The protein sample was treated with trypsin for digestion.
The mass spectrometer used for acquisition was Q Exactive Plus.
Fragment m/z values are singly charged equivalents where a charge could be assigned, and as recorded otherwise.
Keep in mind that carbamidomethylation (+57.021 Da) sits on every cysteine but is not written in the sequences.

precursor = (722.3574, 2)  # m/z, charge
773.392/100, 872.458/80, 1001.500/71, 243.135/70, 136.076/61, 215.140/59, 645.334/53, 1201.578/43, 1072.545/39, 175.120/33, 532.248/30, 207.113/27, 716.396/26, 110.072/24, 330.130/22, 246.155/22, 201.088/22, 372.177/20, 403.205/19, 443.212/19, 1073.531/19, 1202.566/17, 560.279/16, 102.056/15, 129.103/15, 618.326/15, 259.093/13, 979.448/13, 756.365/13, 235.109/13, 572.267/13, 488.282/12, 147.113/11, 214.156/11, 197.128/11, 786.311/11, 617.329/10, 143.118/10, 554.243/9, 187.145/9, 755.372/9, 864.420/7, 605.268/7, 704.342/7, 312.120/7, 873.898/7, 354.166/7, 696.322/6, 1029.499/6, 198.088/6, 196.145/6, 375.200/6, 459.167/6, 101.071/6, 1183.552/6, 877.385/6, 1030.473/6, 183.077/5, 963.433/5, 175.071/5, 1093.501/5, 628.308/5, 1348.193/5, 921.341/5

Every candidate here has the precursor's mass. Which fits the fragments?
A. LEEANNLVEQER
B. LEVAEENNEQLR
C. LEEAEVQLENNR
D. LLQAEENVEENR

C, i.e. LEEAEVQLENNR. How many b and y ions match? 7 for A, 4 for B, 12 for C and 1 for D.

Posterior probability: 0.99
Ion assignments:
- 175.120: y(1)
- 403.205: y(3)
- 532.248: y(4)
- 645.334: y(5)
- 773.392: y(6)
- 872.458: y(7)
- 1001.500: y(8)
- 1072.545: y(9)
- 1201.578: y(10)
- 243.135: b(2)
- 372.177: b(3)
- 443.212: b(4)
- 628.308: y(5)-NH3
- 755.372: y(6)-H2O
- 756.365: y(6)-NH3
- 354.166: b(3)-H2O
- 554.243: b(5)-H2O
- 215.140: a(2)
- 183.077: internal-EA-H2O
- 201.088: internal-EA
- 259.093: internal-EE
- 312.120: internal-EEA-H2O
- 330.130: internal-EEA
- 101.071: immonium Q
- 102.056: immonium E